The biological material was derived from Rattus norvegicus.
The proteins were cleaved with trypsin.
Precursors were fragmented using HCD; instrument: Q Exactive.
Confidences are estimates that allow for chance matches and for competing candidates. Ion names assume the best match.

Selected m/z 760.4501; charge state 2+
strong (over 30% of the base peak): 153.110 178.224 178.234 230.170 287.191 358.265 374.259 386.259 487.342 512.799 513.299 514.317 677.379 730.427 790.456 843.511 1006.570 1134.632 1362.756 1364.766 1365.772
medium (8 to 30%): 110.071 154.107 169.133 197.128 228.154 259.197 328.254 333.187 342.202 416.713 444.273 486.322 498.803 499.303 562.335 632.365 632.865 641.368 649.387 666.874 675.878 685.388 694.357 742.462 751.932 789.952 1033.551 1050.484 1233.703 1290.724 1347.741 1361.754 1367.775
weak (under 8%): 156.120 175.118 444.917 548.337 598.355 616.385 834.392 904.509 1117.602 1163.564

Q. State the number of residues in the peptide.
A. Its length is 11 residues.

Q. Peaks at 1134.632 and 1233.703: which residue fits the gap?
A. The observed gap, 99.071, agrees with the residue mass of valine (V), 99.068.

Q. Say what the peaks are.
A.
175.118  y1
742.462  y6
843.511  y7
1006.570  y8
1134.632  y9
1233.703  y10
287.191  b1
386.259  b2
514.317  b3
677.379  b4
1117.602  y9-NH3
259.197  a1
358.265  a2
486.322  a3
649.387  a4
751.932  precursor-NH3^2
230.170  tag ion

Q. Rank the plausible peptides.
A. [+229.1629]-GVQYTRLAVQR [confident]

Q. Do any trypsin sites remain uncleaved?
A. Missed sites: 1, after R6.

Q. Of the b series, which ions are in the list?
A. b1, b2, b3 and b4.

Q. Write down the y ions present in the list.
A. y1, y6, y7, y8, y9 and y10.

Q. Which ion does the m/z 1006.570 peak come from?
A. The peak at m/z 1006.570 is y8: the last 8 residues (YTRLAVQR), charge 1+.